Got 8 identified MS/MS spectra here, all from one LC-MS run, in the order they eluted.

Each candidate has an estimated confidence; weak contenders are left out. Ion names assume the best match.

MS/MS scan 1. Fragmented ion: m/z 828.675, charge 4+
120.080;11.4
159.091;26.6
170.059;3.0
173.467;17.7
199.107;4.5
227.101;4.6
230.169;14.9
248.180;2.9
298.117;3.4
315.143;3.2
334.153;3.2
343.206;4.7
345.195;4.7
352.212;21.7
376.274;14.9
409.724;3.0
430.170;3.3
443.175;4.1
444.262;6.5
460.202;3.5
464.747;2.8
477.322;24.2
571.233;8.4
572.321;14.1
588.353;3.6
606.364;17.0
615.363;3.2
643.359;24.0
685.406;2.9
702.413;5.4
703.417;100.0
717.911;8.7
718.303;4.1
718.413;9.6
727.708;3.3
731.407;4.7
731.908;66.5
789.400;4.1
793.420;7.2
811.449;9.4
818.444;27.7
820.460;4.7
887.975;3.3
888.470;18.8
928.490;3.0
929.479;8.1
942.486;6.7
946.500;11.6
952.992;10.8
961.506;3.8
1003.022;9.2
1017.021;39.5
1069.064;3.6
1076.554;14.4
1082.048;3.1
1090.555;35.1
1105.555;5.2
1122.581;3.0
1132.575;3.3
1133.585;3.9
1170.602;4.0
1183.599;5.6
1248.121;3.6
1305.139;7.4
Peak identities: 376.274 [y1+ +K(tmt)], 477.322 [y2+ +T], 606.364 [y3+ +E], 703.417 [y4+ +P], 352.212 [y4++], 818.444 [y5+ +D], 409.724 [y5++], 946.500 [y6+ +Q], 1132.575 [y7+ +W], 345.195 [b1+ +(tmt)-D], 444.262 [b2+ +V], 572.321 [b3+ +Q], 643.359 [b4+ +A], 811.449 [b6+ +PA], 942.486 [b7+ +M], 1105.555 [b8+ +Y], 731.908 [b9++ +K(tmt)], 888.470 [b12++ +PTD], 952.992 [b13++ +E], 1017.021 [b14++ +Q], 1090.555 [b15++ +F], 1183.599 [b16++ +W], 1305.139 [b18++ +QD], 588.353 [y3-H2O+], 685.406 [y4-H2O+], 343.206 [y4-H2O++], 928.490 [y6-H2O+], 929.479 [y6-NH3+], 464.747 [y6-H2O++], 1082.048 [b15-NH3++], 615.363 [a4+], 199.107 [internal PT], 227.101 [internal PE], 315.143 [internal WQ], 334.153 [internal FW], 430.170 [internal WQD], 443.175 [internal PTDE], 571.233 [internal PTDEQ], 718.303 [internal PTDEQF], 820.460 [internal PAMYK(tmt)], 120.080 [immonium F], 159.091 [immonium W], 230.169 [whole tag], 1133.585 [y7+ isotope]
Best hit: (tmt)-DVQAPAMYK(tmt)PTDEQFWQDPETK(tmt)
Conf.: near certain
Mods: a TMT 6/10/11-plex tag on the N-terminus, a TMT 6/10/11-plex tag on K9 and a TMT 6/10/11-plex tag on K22
Cleavages seen: 18 of 21
Taxon: Chaetomium thermophilum
Neutral mass: 3310.671 Da

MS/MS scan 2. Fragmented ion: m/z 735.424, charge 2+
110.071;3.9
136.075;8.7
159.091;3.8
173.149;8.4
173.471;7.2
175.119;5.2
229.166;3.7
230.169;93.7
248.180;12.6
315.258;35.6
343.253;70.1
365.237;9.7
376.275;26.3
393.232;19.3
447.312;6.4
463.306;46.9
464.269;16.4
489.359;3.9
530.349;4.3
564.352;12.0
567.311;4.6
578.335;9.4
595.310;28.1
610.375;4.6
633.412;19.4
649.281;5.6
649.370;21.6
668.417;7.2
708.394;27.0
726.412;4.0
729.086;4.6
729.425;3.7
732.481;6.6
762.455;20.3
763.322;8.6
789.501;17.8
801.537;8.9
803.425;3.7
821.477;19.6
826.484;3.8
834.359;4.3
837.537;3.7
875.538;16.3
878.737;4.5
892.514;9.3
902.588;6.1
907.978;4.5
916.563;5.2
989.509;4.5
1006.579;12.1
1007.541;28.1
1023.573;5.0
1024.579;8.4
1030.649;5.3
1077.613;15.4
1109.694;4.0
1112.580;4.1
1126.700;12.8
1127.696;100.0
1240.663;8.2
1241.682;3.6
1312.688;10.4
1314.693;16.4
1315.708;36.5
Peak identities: 376.275 [y1+ +K(tmt)], 463.306 [y2+ +S], 578.335 [y3+ +D], 649.370 [y4+ +A], 762.455 [y5+ +L], 875.538 [y6+ +L], 1006.579 [y7+ +M], 1077.613 [y8+ +A], 393.232 [b1+ +(tmt)-Y], 464.269 [b2+ +A], 595.310 [b3+ +M], 708.394 [b4+ +L], 821.477 [b5+ +L], 892.514 [b6+ +A], 1007.541 [b7+ +D], 365.237 [a1+], 567.311 [a3+], 726.412 [parent-H2O++], 136.075 [immonium Y], 230.169 [whole tag]
Best hit: (tmt)-YAMLLADSK(tmt)
Conf.: near certain
Mods: a TMT 6/10/11-plex tag on the N-terminus and a TMT 6/10/11-plex tag on K9
Cleavages seen: 8 of 8
Taxon: Chaetomium thermophilum
Neutral mass: 1468.833 Da
Apparently also in the isolation window: (tmt)-IPGALGVGLSK(tmt), charge 2, m/z 735.47; its peaks: 633.412 [y4+], 732.481 [y5+], 789.501 [y6+], 837.537 [b7+], 902.588 [y7+], 1030.649 [y9+], 1127.696 [y10+]

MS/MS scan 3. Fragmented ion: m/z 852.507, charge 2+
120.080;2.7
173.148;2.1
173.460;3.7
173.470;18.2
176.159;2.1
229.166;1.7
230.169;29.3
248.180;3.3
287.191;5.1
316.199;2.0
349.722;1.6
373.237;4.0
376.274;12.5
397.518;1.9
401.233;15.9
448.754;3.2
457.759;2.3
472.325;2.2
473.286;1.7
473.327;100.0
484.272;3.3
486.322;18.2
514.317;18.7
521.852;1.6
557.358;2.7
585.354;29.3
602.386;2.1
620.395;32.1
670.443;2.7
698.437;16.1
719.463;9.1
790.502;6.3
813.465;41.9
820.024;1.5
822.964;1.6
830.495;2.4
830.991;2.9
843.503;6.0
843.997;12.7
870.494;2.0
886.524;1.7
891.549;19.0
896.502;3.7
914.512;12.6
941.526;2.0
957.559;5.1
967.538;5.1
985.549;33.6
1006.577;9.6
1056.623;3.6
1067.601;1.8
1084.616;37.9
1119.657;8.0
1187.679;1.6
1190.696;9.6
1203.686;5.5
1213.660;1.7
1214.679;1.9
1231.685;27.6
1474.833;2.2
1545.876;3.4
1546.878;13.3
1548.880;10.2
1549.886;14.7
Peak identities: 376.274 [y1+ +K(tmt)], 473.327 [y2+ +P], 620.395 [y3+ +F], 719.463 [y4+ +V], 790.502 [y5+ +A], 891.549 [y6+ +T], 1006.577 [y7+ +D], 1119.657 [y8+ +L], 1190.696 [y9+ +A], 287.191 [b1+ +(tmt)-G], 401.233 [b2+ +N], 514.317 [b3+ +I], 585.354 [b4+ +A], 698.437 [b5+ +L], 813.465 [b6+ +D], 914.512 [b7+ +T], 985.549 [b8+ +A], 1084.616 [b9+ +V], 1231.685 [b10+ +F], 602.386 [y3-H2O+], 896.502 [b7-H2O+], 967.538 [b8-H2O+], 373.237 [a2+], 486.322 [a3+], 557.358 [a4+], 670.443 [a5+], 957.559 [a8+], 1056.623 [a9+], 1203.686 [a10+], 843.503 [parent-H2O++], 843.997 [parent-NH3++], 120.080 [immonium F], 230.169 [whole tag]
Best hit: (tmt)-GNIALDTAVFPK(tmt)
Conf.: near certain
Mods: a TMT 6/10/11-plex tag on the N-terminus and a TMT 6/10/11-plex tag on K12
Cleavages seen: 11 of 11
Taxon: Chaetomium thermophilum
Neutral mass: 1702.999 Da

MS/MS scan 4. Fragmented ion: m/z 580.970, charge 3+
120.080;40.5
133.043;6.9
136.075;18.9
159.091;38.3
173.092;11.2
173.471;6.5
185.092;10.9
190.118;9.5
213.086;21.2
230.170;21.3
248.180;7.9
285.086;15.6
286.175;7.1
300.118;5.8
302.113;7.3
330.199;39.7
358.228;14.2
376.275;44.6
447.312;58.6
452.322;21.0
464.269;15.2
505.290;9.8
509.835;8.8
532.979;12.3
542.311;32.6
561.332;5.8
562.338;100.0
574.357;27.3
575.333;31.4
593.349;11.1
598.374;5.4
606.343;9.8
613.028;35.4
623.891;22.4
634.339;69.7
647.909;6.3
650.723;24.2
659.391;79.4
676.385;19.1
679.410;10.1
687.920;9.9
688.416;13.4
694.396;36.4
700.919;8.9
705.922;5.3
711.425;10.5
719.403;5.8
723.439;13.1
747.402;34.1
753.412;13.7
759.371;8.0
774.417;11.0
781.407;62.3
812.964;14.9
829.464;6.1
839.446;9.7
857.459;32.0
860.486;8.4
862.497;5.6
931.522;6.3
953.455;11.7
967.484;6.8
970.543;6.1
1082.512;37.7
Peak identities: 376.275 [y1+ +K(tmt)], 447.312 [y2+ +A], 562.338 [y3+ +D], 659.391 [y4+ +P], 330.199 [y4++], 774.417 [y5+ +D], 358.228 [b1+ +(tmt)-Q], 634.339 [b3+ +FE], 781.407 [b4+ +F], 967.484 [b5+ +W], 1082.512 [b6+ +D], 606.343 [a3+], 753.412 [a4+], 185.092 [internal DP-CO], 213.086 [internal DP], 302.113 [internal WD], 120.080 [immonium F], 159.091 [immonium W], 230.170 [whole tag]
Best hit: (tmt)-QFEFWDPDAK(tmt)
Conf.: near certain
Mods: a TMT 6/10/11-plex tag on the N-terminus and a TMT 6/10/11-plex tag on K10
Cleavages seen: 8 of 9
Taxon: Chaetomium thermophilum
Neutral mass: 1739.888 Da

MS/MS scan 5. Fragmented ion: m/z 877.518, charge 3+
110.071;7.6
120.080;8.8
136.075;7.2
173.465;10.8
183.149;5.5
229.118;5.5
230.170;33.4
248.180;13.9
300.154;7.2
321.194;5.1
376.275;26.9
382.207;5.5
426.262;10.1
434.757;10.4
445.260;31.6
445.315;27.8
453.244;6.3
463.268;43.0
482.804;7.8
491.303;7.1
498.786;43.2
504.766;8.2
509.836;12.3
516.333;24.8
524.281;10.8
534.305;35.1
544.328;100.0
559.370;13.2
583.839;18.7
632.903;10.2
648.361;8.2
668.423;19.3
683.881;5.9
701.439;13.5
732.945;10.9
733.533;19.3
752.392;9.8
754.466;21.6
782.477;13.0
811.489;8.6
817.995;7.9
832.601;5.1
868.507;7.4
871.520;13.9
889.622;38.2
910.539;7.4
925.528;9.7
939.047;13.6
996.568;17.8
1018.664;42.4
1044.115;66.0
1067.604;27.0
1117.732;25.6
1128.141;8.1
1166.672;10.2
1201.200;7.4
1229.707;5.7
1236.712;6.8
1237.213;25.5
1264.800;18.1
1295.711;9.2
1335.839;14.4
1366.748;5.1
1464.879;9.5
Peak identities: 376.275 [y1+ +K(tmt)], 733.533 [y2+ +K(tmt)], 832.601 [y3+ +V], 889.622 [y4+ +G], 445.315 [y4++], 1018.664 [y5+ +E], 509.836 [y5++], 1117.732 [y6+ +V], 559.370 [y6++], 1264.800 [y7+ +F], 632.903 [y7++], 1335.839 [y8+ +A], 668.423 [y8++], 1464.879 [y9+ +E], 732.945 [y9++], 782.477 [y10++ +V], 817.995 [y11++ +A], 910.539 [y14++ +GGA], 939.047 [y15++ +G], 1044.115 [y17++ +PL], 445.260 [b3+ +(tmt)-GGT], 544.328 [b4+ +V], 754.466 [b6+ +PL], 811.489 [b7+ +G], 868.507 [b8+ +G], 925.528 [b9+ +G], 996.568 [b10+ +A], 1067.604 [b11+ +A], 1166.672 [b12+ +V], 1295.711 [b13+ +E], 1366.748 [b14+ +A], 1128.141 [b20++], 516.333 [a4+], 871.520 [parent-H2O+++], 229.118 [internal VE], 300.154 [internal AVE], 382.207 [internal PLGGG], 453.244 [internal PLGGGA], 120.080 [immonium F], 230.170 [whole tag]
Best hit: (tmt)-GGTVPLGGGAAVEAFVEGVK(tmt)K(tmt)
Conf.: near certain
Mods: a TMT 6/10/11-plex tag on the N-terminus, a TMT 6/10/11-plex tag on K20 and a TMT 6/10/11-plex tag on K21
Cleavages seen: 17 of 20
Taxon: Chaetomium thermophilum
Neutral mass: 2629.532 Da

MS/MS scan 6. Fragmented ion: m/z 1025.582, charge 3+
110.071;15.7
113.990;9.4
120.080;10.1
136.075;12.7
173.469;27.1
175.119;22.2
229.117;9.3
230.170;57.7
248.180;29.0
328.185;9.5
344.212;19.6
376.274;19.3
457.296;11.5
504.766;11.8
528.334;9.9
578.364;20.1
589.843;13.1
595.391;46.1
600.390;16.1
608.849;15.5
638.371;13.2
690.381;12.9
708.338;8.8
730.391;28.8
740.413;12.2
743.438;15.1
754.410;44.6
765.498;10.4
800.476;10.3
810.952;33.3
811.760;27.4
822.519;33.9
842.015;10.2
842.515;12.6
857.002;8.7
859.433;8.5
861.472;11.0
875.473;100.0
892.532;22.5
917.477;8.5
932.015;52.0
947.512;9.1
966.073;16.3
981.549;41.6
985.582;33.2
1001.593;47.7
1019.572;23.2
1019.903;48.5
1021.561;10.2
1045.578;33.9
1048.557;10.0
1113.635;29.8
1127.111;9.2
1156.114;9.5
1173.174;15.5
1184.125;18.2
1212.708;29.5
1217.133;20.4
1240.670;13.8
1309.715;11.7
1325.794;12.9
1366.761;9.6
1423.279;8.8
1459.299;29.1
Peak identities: 175.119 [y1+ +R], 595.391 [y5+], 765.498 [y7+ +GL], 822.519 [y8+ +G], 985.582 [y9+ +Y], 1113.635 [y10+ +Q], 1212.708 [y11+ +V], 1325.794 [y12+ +I], 1173.174 [y18++], 1309.715 [y21++ +ASD], 344.212 [b1+ +(tmt)-N], 457.296 [b2+ +L], 528.334 [b3+ +A], 730.391 [b5+ +SD], 859.433 [b6+ +E], 608.849 [b7++ +K(tmt)], 690.381 [b8++ +Y], 754.410 [b9++ +Q], 810.952 [b10++ +L], 875.473 [b11++ +E], 932.015 [b12++ +I], 981.549 [b13++ +V], 1045.578 [b14++ +Q], 1127.111 [b15++ +Y], 1184.125 [b17++ +GG], 1240.670 [b18++ +L], 578.364 [y5-NH3+], 1019.572 [parent-H2O+++], 1019.903 [parent-NH3+++], 136.075 [immonium Y], 230.170 [whole tag]
Best hit: (tmt)-NLASDEK(tmt)YQLEIVQYGGLPPLLR
Conf.: near certain
Mods: a TMT 6/10/11-plex tag on the N-terminus and a TMT 6/10/11-plex tag on K7
Cleavages seen: 18 of 22
Taxon: Chaetomium thermophilum
Neutral mass: 3073.724 Da

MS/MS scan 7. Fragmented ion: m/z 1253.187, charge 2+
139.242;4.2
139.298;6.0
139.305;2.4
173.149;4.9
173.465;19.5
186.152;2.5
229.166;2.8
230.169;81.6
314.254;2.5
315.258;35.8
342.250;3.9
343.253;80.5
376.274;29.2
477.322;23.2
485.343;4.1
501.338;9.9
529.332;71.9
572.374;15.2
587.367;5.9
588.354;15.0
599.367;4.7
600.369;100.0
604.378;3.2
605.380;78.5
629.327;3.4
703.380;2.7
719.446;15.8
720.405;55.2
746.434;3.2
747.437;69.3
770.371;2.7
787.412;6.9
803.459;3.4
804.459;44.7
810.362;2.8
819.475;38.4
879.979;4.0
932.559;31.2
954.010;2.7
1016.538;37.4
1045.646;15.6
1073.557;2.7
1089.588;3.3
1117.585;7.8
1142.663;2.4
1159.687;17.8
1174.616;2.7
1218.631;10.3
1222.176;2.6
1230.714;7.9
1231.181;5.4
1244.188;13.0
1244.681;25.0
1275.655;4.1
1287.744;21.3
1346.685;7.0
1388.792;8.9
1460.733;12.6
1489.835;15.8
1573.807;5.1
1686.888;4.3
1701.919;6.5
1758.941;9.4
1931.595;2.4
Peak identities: 376.274 [y1+ +K(tmt)], 477.322 [y2+ +T], 605.380 [y3+ +Q], 720.405 [y4+ +D], 819.475 [y5+ +V], 932.559 [y6+ +L], 1045.646 [y7+ +L], 1159.687 [y8+ +N], 1230.714 [y9+ +A], 1287.744 [y10+ +G], 1388.792 [y11+ +T], 1489.835 [y12+ +T], 1701.919 [y14+ +PD], 1758.941 [y15+ +G], 879.979 [y15++], 343.253 [b1+ +(tmt)-I], 529.332 [b2+ +W], 600.369 [b3+ +A], 747.437 [b4+ +F], 804.459 [b5+ +G], 1016.538 [b7+ +PD], 1117.585 [b8+ +T], 1218.631 [b9+ +T], 1275.655 [b10+ +G], 1346.685 [b11+ +A], 1460.733 [b12+ +N], 1573.807 [b13+ +L], 1686.888 [b14+ +L], 587.367 [y3-H2O+], 588.354 [y3-NH3+], 703.380 [y4-NH3+], 1142.663 [y8-NH3+], 1073.557 [y18-NH3++], 315.258 [a1+], 501.338 [a2+], 572.374 [a3+], 719.446 [a4+], 1089.588 [a8+], 1244.188 [parent-H2O++], 1244.681 [parent-NH3++], 230.169 [whole tag]
Best hit: (tmt)-IWAFGPDTTGANLLVDQTK(tmt)
Conf.: near certain
Mods: a TMT 6/10/11-plex tag on the N-terminus and a TMT 6/10/11-plex tag on K19
Cleavages seen: 17 of 18
Taxon: Chaetomium thermophilum
Neutral mass: 2504.359 Da

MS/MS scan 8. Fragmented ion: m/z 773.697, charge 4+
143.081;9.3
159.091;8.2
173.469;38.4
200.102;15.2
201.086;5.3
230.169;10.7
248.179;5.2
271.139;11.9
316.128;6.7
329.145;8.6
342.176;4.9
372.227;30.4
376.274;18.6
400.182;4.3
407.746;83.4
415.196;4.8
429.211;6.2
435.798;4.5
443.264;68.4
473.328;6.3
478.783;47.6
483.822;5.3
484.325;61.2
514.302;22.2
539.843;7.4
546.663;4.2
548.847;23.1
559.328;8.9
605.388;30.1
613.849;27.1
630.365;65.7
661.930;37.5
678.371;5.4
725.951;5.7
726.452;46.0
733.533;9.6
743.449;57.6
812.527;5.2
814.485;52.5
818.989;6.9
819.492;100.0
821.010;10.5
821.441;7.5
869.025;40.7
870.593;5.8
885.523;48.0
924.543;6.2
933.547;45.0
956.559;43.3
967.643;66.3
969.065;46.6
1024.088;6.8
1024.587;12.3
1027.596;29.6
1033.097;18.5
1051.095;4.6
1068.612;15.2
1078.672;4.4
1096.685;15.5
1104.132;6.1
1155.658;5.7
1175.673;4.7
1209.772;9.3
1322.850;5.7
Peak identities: 376.274 [y1+ +K(tmt)], 733.533 [y2+ +K(tmt)], 870.593 [y3+ +H], 435.798 [y3++], 967.643 [y4+ +P], 484.325 [y4++], 1096.685 [y5+ +E], 548.847 [y5++], 1209.772 [y6+ +L], 605.388 [y6++], 1322.850 [y7+ +L], 661.930 [y7++], 726.452 [y8++ +E], 819.492 [y9++ +W], 546.663 [y9+++], 869.025 [y10++ +V], 933.547 [y11++ +E], 969.065 [y12++ +A], 1033.097 [y13++ +Q], 1068.612 [y14++ +A], 1104.132 [y15++ +A], 559.328 [b3+ +(tmt)-SIE], 630.365 [b4+ +A], 743.449 [b5+ +I], 814.485 [b6+ +A], 885.523 [b7+ +A], 956.559 [b8+ +A], 1027.596 [b9+ +A], 1155.658 [b10+ +Q], 1078.672 [y5-H2O+], 539.843 [y5-H2O++], 924.543 [y11-H2O++], 1024.088 [y13-H2O++], 1024.587 [y13-NH3++], 143.081 [internal AA], 200.102 [internal AQ], 201.086 [internal EA], 271.139 [internal AAQ], 316.128 [internal WE], 329.145 [internal QAE], 342.176 [internal AAAQ], 400.182 [internal AQAE], 415.196 [internal EVW], 429.211 [internal WEL], 159.091 [immonium W], 230.169 [whole tag]
Best hit: (tmt)-SIEAIAAAAQAEVWELLEPHK(tmt)K(tmt)
Conf.: near certain
Mods: a TMT 6/10/11-plex tag on the N-terminus, a TMT 6/10/11-plex tag on K21 and a TMT 6/10/11-plex tag on K22
Cleavages seen: 19 of 21
Taxon: Chaetomium thermophilum
Neutral mass: 3090.759 Da

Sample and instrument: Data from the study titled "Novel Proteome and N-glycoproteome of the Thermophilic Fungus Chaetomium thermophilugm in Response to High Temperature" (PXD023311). The sample was taken from Thermochaetoides thermophila. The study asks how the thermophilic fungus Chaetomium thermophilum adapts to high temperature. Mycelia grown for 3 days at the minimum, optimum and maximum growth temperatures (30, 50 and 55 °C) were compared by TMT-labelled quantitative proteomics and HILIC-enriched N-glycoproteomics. Sample conditions: strain: CGMCC 3.17990; material: mycelium; medium: CCM medium; time: 3 days growth; temperature: 30, 50 and 55 °C mixed in one TMT set; fraction: 14. The digest was prepared with trypsin. Spectra from Q Exactive Plus, fragmentation method HCD.